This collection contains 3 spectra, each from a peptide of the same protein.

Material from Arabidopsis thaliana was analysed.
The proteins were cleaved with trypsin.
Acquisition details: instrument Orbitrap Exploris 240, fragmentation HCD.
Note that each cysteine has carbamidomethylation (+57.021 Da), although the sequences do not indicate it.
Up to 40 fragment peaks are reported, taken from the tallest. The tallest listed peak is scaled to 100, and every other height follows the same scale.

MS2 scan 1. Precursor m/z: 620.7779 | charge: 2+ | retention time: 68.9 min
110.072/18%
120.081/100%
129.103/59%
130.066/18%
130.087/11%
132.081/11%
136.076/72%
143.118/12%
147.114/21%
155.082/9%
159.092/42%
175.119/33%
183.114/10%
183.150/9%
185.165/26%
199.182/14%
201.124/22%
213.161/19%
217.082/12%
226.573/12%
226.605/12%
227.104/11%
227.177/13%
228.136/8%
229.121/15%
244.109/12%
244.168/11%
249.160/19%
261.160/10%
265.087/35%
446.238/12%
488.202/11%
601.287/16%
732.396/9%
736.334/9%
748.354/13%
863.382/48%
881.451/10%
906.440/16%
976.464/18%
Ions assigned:
265.087,y2 +MD
488.202,b4
601.287,b5 +L
748.354,b6 +F
863.382,b7 +D
976.464,b8 +I
217.082,a2
120.081,F immonium
Hits: {"DEKDLFDIMD": "almost certain, 99%"}

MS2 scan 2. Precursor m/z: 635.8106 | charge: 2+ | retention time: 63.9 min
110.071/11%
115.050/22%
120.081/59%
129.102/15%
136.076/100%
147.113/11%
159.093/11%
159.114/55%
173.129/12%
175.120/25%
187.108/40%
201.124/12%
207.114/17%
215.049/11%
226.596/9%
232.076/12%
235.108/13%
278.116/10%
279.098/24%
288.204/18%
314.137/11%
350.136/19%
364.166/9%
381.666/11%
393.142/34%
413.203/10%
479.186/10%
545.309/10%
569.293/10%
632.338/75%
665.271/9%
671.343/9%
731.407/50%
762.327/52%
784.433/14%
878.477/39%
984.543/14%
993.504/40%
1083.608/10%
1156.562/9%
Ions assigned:
175.120,y1 +R
288.204,y2 +I
545.309,y4 +QE
632.338,y5 +S
731.407,y6 +V
878.477,y7 +F
993.504,y8 +D
1156.562,y9 +Y
115.050,b1 +[Carbamyl]-A
278.116,b2 +Y
393.142,b3 +D
159.114,int. VS-CO
187.108,int. VS
279.098,int. YD
120.081,F immonium
136.076,Y immonium
Hits: {"[Carbamyl]-AYDFVSQEIR": "highly likely, 85%", "other": "less likely, 15%"}

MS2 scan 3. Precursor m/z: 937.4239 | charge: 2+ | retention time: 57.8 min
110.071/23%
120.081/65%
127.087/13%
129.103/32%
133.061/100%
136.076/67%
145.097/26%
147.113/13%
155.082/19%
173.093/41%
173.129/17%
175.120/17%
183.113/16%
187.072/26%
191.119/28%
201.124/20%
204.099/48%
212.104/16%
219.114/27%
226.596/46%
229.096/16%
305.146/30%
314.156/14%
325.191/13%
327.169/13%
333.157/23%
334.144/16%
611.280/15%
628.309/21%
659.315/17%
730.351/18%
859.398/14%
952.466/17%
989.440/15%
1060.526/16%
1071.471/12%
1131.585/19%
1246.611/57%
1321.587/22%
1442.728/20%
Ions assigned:
133.061,y1 +N
204.099,y2 +A
305.146,y3 +T
219.114,b2 +AF
333.157,b3 +N
659.315,b6 +PTQ
730.351,b7 +A
859.398,b8 +E
187.072,y2-NH3
1071.471,b10-H2O
1321.587,b12-H2O
191.119,a2
145.097,int. TA-CO
155.082,int. TA-H2O
173.093,int. TA
173.129,int. VT-CO
183.113,int. VT-H2O
201.124,int. VT
212.104,int. NP
327.169,int. PTQ
120.081,F immonium
136.076,Y immonium
Hits: {"AFNPTQAEETYSMVTAN": "almost certain, 99%"}

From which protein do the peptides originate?
Photosystem II D2 protein (psbD, P56761).

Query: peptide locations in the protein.
DEKDLFDIMD (11-20), AFNPTQAEETYSMVTAN (235-251), AYDFVSQEIR (296-305).

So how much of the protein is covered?
Coverage: 37 of 353 residues, 10%.